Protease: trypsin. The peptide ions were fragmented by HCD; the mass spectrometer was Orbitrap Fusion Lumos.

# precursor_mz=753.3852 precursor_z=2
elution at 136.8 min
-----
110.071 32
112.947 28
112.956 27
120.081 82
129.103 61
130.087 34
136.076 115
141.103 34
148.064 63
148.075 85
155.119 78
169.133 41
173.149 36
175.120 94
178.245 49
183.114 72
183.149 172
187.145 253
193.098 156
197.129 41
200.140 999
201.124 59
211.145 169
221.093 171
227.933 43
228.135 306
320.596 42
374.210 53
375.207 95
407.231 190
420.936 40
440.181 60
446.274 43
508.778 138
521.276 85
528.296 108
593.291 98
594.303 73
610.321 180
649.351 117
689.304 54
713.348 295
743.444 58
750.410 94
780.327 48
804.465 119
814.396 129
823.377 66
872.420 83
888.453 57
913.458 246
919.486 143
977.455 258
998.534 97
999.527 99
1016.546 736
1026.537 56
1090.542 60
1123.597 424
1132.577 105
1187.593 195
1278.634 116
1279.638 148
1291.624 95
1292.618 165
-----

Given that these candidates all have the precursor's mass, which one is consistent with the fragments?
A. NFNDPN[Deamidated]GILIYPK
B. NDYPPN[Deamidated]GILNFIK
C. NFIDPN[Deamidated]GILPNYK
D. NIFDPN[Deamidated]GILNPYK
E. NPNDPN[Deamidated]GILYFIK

Option D: NIFDPN[Deamidated]GILNPYK.

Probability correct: 98%
Identified fragments: 200.140 a(2); 1016.546 y(9); 228.135 b(2); 407.231 y(3); 610.321 int. PN[Deamidated]GILN; 1279.638 y(11)+i; 919.486 y(8); 508.778 y(9)^2; 804.465 y(7); 1278.634 y(11); 136.076 imm. Y; 999.527 y(9)-17; 375.207 b(3); 521.276 y(4); 872.420 b(8); 120.081 imm. F; 129.103 y(1)-18; 130.087 y(1)-17